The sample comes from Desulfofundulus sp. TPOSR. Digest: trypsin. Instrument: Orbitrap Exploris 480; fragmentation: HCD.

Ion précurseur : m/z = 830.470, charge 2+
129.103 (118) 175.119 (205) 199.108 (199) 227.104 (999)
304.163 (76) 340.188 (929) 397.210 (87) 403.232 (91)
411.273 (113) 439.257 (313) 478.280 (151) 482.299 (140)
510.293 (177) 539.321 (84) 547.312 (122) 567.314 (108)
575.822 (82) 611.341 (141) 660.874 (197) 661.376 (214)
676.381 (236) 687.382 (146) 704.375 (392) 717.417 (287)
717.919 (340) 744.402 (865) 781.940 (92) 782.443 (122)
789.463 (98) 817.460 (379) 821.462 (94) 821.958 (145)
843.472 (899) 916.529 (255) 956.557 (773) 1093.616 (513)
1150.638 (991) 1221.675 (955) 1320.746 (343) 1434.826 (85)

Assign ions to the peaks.
y1 at 175.12, y2 at 304.16, y3 at 403.23, y6 at 687.38, y7 at 744.40, y8 at 843.47, y9 at 956.56, y10 at 1093.62, y10^2 at 547.31, y11 at 1150.64, y11^2 at 575.82, y12 at 1221.68, y12^2 at 611.34, y13 at 1320.75, y13^2 at 660.87, y14^2 at 717.42, y15^2 at 781.94, b2 at 227.10, b3 at 340.19, b4 at 439.26, b5 at 510.29, b6 at 567.31, b7 at 704.38, b8 at 817.46, b9 at 916.53, a2 at 199.11, a5 at 482.30, a6 at 539.32, a7 at 676.38, a8 at 789.46, p-H2O^2 at 821.46, p-NH3^2 at 821.96, y13^2 13C at 661.38, y14^2 13C at 717.92, y15^2 13C at 782.44

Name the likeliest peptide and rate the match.
PEIVAGHLVGGQVVER [99%]

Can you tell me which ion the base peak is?
Ion b2 is the peak at m/z 227.104: the first 2 residues (PE), charge 1+.

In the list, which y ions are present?
y1, y2, y3, y6, y7, y8, y9, y10, y11, y12, y13, y14 and y15.